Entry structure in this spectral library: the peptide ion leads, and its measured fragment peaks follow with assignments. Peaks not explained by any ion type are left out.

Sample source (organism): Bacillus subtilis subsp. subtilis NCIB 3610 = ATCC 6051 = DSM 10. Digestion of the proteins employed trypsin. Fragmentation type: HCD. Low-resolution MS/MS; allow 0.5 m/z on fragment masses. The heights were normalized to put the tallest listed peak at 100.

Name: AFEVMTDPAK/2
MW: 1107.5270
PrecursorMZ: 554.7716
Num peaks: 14
201.09 21 b2-H2O or y2-NH3
219.11 42 b2
315.21 74 y3
348.23 33 b3
430.12 13 y4
531.13 28 y5
532.29 13 y5 M+1
545.85 100 precursor-H2O++
560.20 12 b5-H2O
662.25 55 y6
663.34 18 y6 M+1
761.33 30 y7
762.32 12 y7 M+1
890.37 39 y8
Confidence: 0.99